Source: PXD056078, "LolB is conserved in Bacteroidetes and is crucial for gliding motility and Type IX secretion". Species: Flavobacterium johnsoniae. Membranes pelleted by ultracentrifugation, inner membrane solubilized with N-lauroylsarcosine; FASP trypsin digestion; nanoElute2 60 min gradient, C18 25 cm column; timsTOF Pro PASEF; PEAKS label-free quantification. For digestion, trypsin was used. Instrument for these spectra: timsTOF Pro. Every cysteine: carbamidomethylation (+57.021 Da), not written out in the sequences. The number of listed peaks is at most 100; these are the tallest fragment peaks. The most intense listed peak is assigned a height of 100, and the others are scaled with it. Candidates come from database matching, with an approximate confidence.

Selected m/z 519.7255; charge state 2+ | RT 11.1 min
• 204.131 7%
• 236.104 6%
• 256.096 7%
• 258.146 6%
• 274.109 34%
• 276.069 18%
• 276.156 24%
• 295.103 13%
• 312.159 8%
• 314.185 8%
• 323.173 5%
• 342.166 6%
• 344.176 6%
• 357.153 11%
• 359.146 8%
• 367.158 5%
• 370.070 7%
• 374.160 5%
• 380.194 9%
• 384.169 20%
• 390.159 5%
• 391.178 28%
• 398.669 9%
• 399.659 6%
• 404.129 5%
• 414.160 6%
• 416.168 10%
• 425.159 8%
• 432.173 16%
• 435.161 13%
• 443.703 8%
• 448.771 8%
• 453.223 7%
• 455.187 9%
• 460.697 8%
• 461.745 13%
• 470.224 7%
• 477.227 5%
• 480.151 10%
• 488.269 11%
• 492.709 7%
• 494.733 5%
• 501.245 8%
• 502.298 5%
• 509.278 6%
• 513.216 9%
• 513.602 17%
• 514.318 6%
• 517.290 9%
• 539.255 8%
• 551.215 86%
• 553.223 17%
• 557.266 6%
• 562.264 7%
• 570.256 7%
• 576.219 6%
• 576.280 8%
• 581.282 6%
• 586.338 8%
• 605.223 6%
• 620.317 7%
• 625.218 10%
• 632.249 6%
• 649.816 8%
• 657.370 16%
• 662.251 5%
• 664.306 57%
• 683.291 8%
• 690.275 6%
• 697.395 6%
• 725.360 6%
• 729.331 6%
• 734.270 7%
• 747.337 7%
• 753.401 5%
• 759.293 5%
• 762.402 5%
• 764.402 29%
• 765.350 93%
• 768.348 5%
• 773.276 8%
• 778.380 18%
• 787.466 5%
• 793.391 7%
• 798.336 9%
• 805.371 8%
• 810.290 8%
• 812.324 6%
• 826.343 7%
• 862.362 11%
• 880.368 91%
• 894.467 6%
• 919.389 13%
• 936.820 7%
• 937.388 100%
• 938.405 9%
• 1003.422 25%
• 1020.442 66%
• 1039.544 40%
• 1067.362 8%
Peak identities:
mz,ion
256.096,b3-H2O
258.146,y2-H2O
276.156,y2
374.160,y3-NH3
391.178,y3
432.173,y7-NH3²⁺
470.224,b5-H2O
551.215,y4
664.306,y5
747.337,y6-H2O
765.350,y6
862.362,y7-H2O
880.368,y7
919.389,y8-H2O
937.388,y8
Best candidate: TGDTLCDEK
Estimated confidence: almost certain
PTMs: only the fixed ones
Elemental formula: C40H67N11O19S
Protein match: Elongation factor G (fusA, A0A1M5L9A9)
Position in protein: 404-412
Species: Flavobacterium johnsoniae
Observed mass: 1037.436 Da
Order taken from the database: E8-K9